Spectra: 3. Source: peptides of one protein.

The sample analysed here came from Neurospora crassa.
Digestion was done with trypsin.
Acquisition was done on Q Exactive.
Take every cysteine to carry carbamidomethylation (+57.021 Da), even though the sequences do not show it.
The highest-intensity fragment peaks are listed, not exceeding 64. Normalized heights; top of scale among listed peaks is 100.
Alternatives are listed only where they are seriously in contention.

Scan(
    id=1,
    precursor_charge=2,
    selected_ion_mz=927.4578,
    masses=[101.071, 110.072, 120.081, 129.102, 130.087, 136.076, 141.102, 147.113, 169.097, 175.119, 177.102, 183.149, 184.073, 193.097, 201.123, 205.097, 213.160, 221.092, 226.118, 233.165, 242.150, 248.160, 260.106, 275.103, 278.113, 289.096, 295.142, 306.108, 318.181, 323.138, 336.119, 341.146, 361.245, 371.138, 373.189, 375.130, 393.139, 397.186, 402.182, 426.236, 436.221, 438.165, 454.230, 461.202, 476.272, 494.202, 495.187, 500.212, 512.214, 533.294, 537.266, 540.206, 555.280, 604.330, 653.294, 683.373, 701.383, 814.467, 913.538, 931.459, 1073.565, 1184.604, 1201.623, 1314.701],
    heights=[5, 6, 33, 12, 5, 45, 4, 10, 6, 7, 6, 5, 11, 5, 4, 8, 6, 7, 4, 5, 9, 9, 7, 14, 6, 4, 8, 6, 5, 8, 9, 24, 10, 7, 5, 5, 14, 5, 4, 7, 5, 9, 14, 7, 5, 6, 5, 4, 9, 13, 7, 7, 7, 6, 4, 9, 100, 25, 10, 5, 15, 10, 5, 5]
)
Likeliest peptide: DGYGFLQCVLPAGDLTK
Probability: 99%
Interpreted peaks: y1 = 147.113 | y2 = 248.160 | y3 = 361.245 | y4 = 476.272 | y5 = 533.294 | y6 = 604.330 | y7 = 701.383 | y8 = 814.467 | y9 = 913.538 | y10 = 1073.565 | y11 = 1201.623 | y12 = 1314.701 | b3 = 336.119 | b4 = 393.139 | b5 = 540.206 | b6 = 653.294 | y1-18 = 129.102 | y1-17 = 130.087 | y7-18 = 683.373 | y11-17 = 1184.604 | b4-18 = 375.130 | a5 = 512.214 | internal-PA-28 = 141.102 | internal-PA = 169.097 | internal-GF-28 = 177.102 | internal-GY-28 = 193.097 | internal-GF = 205.097 | internal-VL = 213.160 | internal-GY = 221.092 | internal-PAG = 226.118 | internal-LQ = 242.150 | internal-CV = 260.106 | internal-GYG = 278.113 | internal-QC = 289.096 | internal-GFL = 318.181 | internal-PAGD = 341.146 | internal-CVL = 373.189 | internal-LQC = 402.182 | internal-PAGDL = 454.230 | internal-PAGDLT = 555.280 | imm. Q = 101.071 | imm. F = 120.081 | imm. Y = 136.076

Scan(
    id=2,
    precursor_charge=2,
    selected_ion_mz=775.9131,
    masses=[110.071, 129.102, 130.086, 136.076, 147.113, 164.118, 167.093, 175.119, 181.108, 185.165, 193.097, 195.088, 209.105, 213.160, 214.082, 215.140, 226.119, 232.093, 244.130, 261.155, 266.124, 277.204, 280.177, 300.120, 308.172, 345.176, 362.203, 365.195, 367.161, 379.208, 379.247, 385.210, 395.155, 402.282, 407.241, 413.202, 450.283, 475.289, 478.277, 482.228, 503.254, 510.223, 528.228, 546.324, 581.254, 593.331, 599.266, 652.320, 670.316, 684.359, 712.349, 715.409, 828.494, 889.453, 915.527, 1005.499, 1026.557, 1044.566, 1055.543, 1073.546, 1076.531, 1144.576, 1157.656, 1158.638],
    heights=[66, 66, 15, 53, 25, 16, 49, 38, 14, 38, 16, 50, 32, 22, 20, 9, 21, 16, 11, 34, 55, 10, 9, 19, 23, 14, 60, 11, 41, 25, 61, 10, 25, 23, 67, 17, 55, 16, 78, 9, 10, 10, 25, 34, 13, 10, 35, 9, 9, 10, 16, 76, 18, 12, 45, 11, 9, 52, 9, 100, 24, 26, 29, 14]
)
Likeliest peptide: VLGHAPSDLDAITNK
Probability: 99%
Interpreted peaks: y1 = 147.113 | y2 = 261.155 | y3 = 362.203 | y4 = 475.289 | y5 = 546.324 | y8 = 889.453 | y10 = 1073.546 | y11 = 1144.576 | b2 = 213.160 | b4 = 407.241 | b5 = 478.277 | b10 = 1005.499 | b10(2+) = 503.254 | b11 = 1076.531 | y1-18 = 129.102 | y1-17 = 130.086 | y2-17 = 244.130 | y3-17 = 345.176 | y7-17(2+) = 379.208 | y10-18 = 1055.543 | a2 = 185.165 | a4 = 379.247 | a5 = 450.283 | internal-GHA = 266.124 | internal-PSD = 300.120 | internal-LGH = 308.172 | internal-PSDL = 413.202 | internal-PSDLD = 528.228 | internal-PSDLDA = 599.266 | imm. H = 110.071

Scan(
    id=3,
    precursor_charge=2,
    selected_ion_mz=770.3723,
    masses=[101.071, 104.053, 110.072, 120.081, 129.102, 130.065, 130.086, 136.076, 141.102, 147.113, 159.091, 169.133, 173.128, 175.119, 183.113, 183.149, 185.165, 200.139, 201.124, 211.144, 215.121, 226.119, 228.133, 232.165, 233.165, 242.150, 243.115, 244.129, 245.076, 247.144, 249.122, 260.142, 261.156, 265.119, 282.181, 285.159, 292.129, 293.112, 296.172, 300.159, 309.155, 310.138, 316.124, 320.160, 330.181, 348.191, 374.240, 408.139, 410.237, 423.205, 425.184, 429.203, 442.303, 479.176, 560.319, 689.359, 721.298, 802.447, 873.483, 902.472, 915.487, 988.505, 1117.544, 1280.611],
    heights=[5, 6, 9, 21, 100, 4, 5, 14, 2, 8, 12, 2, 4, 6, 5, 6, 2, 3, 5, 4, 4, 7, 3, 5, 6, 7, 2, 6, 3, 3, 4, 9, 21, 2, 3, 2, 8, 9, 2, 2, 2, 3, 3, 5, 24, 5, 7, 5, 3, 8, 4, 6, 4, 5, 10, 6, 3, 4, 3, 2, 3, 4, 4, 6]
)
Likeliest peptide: MKYEDAIEWLNK
Probability: 90%
Interpreted peaks: y1 = 147.113 | y2 = 261.156 | y3 = 374.240 | y4 = 560.319 | y5 = 689.359 | y6 = 802.447 | y7 = 873.483 | y8 = 988.505 | y9 = 1117.544 | y10 = 1280.611 | b2 = 260.142 | b3 = 423.205 | y1-18 = 129.102 | y1-17 = 130.086 | y2-17 = 244.129 | b2-17 = 243.115 | internal-YED = 408.139 | internal-YEDA = 479.176 | imm. M = 104.053 | imm. Y = 136.076 | imm. W = 159.091

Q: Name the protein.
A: asparagine--tRNA ligase (NCU06457, Q7RYW2).

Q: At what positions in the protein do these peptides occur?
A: DGYGFLQCVLPAGDLTK (176-192), VLGHAPSDLDAITNK (233-247), MKYEDAIEWLNK (421-432).

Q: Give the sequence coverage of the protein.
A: The peptides cover 44 of the 580 residues, i.e. 8%.